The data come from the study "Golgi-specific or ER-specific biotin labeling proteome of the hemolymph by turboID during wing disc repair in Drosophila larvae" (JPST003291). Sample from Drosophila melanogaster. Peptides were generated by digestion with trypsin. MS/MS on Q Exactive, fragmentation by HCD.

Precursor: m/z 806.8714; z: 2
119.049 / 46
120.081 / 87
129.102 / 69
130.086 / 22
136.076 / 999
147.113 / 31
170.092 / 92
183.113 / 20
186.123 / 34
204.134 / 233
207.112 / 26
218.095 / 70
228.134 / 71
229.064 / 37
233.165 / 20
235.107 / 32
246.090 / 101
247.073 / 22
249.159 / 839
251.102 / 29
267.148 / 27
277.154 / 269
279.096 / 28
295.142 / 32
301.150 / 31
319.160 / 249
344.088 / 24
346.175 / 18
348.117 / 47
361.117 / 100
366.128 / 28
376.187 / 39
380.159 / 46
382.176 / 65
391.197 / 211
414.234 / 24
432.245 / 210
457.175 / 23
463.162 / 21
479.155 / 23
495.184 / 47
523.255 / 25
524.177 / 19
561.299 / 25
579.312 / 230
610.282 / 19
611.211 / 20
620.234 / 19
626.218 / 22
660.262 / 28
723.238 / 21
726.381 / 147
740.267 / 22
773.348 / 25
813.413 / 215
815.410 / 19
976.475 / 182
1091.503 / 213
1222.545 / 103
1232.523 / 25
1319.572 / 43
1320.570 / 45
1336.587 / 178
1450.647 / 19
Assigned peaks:
ion	m/z
y1	147.113
y2	204.134
y3	319.160
y4	432.245
y5	579.312
y6	726.381
y7	813.413
y8	976.475
y9	1091.503
y10	1222.545
y11	1336.587
b2	277.154
b3	391.197
y1-H2O	129.102
y1-NH3	130.086
y2-H2O	186.123
y3-H2O	301.150
y4-H2O	414.234
y5-H2O	561.299
b5-NH3	620.234
a2	249.159
internal SF-CO	207.112
internal NM-CO	218.095
internal LN	228.134
internal SF	235.107
internal NM	246.090
internal MD	247.073
internal YS	251.102
internal FF-CO	267.148
internal DY	279.096
internal FF	295.142
internal DYS-H2O	348.117
internal NMD	361.117
internal DYS	366.128
internal FLD	376.187
internal SFF	382.176
internal FFLD	523.255
internal NMDY	524.177
Imm-F	120.081
Imm-Y	136.076
Best candidate: YLNMDYSFFLDGK
ID confidence: confident
Elemental formula: C76H105N15O22S; Theoretical neutral mass: 1611.7279 Da; Precursor error: +0.2 ppm; Organism: Drosophila melanogaster